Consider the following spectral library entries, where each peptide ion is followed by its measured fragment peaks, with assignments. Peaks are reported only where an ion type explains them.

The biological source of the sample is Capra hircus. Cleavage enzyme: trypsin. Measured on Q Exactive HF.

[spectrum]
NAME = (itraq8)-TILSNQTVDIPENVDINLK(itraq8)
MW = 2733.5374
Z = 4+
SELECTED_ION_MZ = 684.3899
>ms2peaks
101.071; 116 = immonium Q
173.128; 136 = internal LS-CO
183.112; 88 = internal LS-H2O
199.108; 300 = internal PE-CO
200.140; 105 = internal IN-CO
201.123; 373 = internal LS
202.082; 114 = internal SN
214.118; 111 = internal NV
215.101; 81 = internal VD
227.103; 531 = internal PE
228.135; 89 = internal IN
243.109; 91 = internal NQ
305.209; 162 = cleaved tag
316.151; 190 = internal TVD
329.146; 108 = internal NVD
341.146; 649 = internal PEN
406.256; 482 = b1+
451.314; 999 = y1+
491.345; 142 = a2+
501.333; 184 = b2-H2O+
519.341; 856 = b2+
555.240; 507 = internal PENVD
564.399; 356 = y2+
632.424; 684 = b3+
661.416; 123 = y3-NH3+
668.324; 81 = internal PENVDI
678.443; 440 = y3+
701.447; 182 = b4-H2O+
719.457; 290 = b4+
791.528; 157 = y4+
833.500; 282 = b5+
906.553; 268 = y5+
961.564; 169 = b6+
1044.600; 116 = b7-H2O+
1258.684; 104 = b9-H2O+
1259.677; 142 = b9-NH3+
1276.703; 228 = b9+
How sure: 99%

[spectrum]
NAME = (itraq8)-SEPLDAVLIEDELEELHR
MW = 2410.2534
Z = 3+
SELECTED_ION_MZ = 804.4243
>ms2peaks
102.056; 87 = immonium E
110.071; 249 = immonium H
158.093; 43 = y1-NH3+
175.119; 435 = y1+
183.150; 80 = internal PL-CO
211.145; 43 = internal PL
213.160; 37 = internal VL
215.140; 101 = internal IE-CO
243.133; 102 = internal IE
245.076; 93 = internal ED
251.152; 47 = internal LH
295.152; 104 = y2-NH3+
312.180; 100 = y2+
326.171; 482 = internal PLD
358.161; 76 = internal IED
372.178; 47 = internal ELE
374.118; 41 = internal EDE
392.241; 148 = b1+
397.208; 80 = internal PLDA
408.236; 39 = y3-NH3+
425.262; 156 = y3+
487.203; 37 = internal IEDE
493.291; 94 = a2+
503.274; 92 = b2-H2O+
521.283; 999 = b2+
554.307; 150 = y4+
618.346; 61 = b3+
683.346; 159 = y5+
703.428; 50 = a4+
731.424; 92 = b4+
796.433; 170 = y6+
828.440; 40 = b5-H2O+
846.447; 724 = b5+
889.490; 70 = a6+
907.468; 43 = y7-H2O+
908.451; 43 = y7-NH3+
917.485; 831 = b6+
925.474; 250 = y7+
1016.552; 482 = b7+
1023.479; 37 = y8-NH3+
1040.502; 246 = y8+
1129.628; 137 = b8+
1151.514; 65 = y9-H2O+
1152.532; 80 = y9-NH3+
1169.541; 355 = y9+
1282.625; 214 = y10+
1395.710; 104 = y11+
1396.718; 140 = y11+ M+1
How sure: 99%

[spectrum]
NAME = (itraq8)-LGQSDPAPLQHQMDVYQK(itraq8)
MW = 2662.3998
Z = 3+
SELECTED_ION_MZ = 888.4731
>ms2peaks
101.071; 244 = immonium Q
110.071; 891 = immonium H
136.075; 106 = immonium Y
141.103; 96 = internal PA-CO
169.097; 95 = internal PA
183.149; 193 = internal PL-CO
211.145; 137 = internal PL
266.123; 222 = internal QH
339.203; 282 = internal PLQ
390.297; 108 = a1+
418.292; 543 = b1+
451.315; 309 = y1+
475.317; 187 = b2+
512.189; 91 = internal HQMD
562.347; 105 = y2-NH3+
579.375; 101 = y2+
603.371; 179 = b3+
690.405; 104 = b4+
742.439; 194 = y3+
787.424; 84 = b5-H2O+
788.412; 63 = b5-NH3+
805.431; 999 = b5+
841.508; 100 = y4+
902.483; 66 = b6+
945.528; 119 = a7+
956.537; 146 = y5+
973.521; 562 = b7+
1087.566; 145 = y6+
1183.653; 78 = b9+
1198.608; 60 = y7-NH3+
1215.628; 75 = y7+
1311.724; 93 = b10+
How sure: 99%

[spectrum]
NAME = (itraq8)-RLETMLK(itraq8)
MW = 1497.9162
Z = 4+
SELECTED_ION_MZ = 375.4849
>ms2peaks
102.055; 57 = immonium E
104.053; 843 = immonium M
231.157; 312 = b1++
305.211; 59 = cleaved tag
352.222; 999 = b3++
393.741; 387 = b4-H2O++
402.746; 978 = b4++
451.315; 573 = y1+
461.311; 50 = b1+
468.265; 120 = b5++
557.366; 80 = b2-NH3+
564.399; 78 = y2+
686.407; 78 = b3-NH3+
703.442; 145 = b3+
776.493; 99 = a4+
786.472; 235 = b4-H2O+
787.464; 90 = b4-NH3+
804.484; 175 = b4+
935.519; 56 = b5+
How sure: 99%

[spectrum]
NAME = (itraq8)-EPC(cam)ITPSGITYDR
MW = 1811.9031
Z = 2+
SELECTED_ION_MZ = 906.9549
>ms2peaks
136.075; 46 = immonium Y
158.093; 69 = y1-NH3+
175.119; 624 = y1+
273.121; 60 = y2-NH3+
343.163; 46 = internal TPSG
355.199; 65 = internal PSGI
371.176; 89 = internal PC(cam)I
380.146; 51 = internal TYD
406.256; 202 = a1+
434.251; 999 = b1+
453.207; 48 = y3+
456.243; 58 = internal PSGIT
554.254; 79 = y4+
724.362; 61 = y6+
891.426; 57 = y8-NH3+
898.443; 56 = precursor-NH3++
1009.487; 53 = y9+
1122.587; 46 = y10+
1362.640; 92 = y12-NH3+
1379.686; 238 = y12+
How sure: 99%